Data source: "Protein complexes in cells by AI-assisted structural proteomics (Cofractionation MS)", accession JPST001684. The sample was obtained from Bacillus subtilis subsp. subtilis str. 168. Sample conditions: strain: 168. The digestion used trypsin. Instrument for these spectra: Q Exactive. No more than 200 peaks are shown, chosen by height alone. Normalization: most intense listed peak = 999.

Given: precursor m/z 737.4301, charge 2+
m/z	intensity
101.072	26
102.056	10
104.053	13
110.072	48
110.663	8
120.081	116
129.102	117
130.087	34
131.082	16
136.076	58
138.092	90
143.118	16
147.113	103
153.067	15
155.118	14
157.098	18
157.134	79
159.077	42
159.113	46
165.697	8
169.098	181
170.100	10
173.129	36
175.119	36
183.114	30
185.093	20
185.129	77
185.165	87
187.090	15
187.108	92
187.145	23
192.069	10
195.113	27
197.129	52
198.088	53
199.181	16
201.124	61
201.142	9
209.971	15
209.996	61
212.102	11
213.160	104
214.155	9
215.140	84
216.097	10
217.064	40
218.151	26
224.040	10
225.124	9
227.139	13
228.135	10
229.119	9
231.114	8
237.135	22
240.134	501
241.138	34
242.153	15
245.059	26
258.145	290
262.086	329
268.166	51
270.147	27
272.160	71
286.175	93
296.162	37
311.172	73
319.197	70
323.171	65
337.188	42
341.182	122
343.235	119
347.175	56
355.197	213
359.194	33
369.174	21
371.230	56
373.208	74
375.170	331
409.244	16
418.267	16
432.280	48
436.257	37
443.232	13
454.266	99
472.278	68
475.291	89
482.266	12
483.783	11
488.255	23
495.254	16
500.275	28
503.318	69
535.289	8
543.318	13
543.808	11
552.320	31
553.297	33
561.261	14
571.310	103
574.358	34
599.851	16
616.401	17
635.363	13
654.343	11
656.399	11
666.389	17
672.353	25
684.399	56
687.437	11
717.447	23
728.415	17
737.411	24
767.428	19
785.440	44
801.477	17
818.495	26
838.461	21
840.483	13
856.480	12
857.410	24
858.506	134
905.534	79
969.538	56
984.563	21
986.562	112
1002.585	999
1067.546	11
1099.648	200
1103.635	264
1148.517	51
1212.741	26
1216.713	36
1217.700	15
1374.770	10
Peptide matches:
* VSALTPSTTLAITAK, 99%
Elemental formula: C65H116N16O22
Theoretical neutral mass: 1472.8450 Da
Explained intensity: 55%
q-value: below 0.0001
Species: Bacillus subtilis
Neutral mass: 1472.846 Da
Residues whose order the peaks leave open: none
Peak identities:
y1-H2O 129.102
y1-NH3 130.087
internal-SA-CO 131.082
y1 147.113
internal-PS-CO 157.098
internal-AL-CO 157.134
internal-SA 159.077
a2 159.113
b2-H2O 169.098
b2-H2O isotope 170.100
internal-PS 185.093
internal-AL 185.129
b2 187.108
internal-LT-CO 187.145
internal-LT-H2O 197.129
y2-NH3 201.124
internal-LT 215.140
y2 218.151
b3-H2O 240.134
b3-H2O isotope 241.138
b3 258.145
internal-ALT-H2O 268.166
internal-SAL 272.160
internal-ALT 286.175
y3 319.197
a4 343.235
b4 371.230
internal-SALT 373.208
y4 432.280
b5-H2O 454.266
b5 472.278
internal-PSTTL 500.275
y5 503.318
y11-H2O++ 543.318
y11-NH3++ 543.808
y11++ 552.320
internal-PSTTLA 571.310
y12-H2O++ 599.851
y6 616.401
y7 717.447
precursor-H2O++ 728.415
y8-NH3 801.477
y8 818.495
y9 905.534
y10-H2O 984.563
y10 1002.585
y11 1103.635
y12 1216.713
y14 1374.770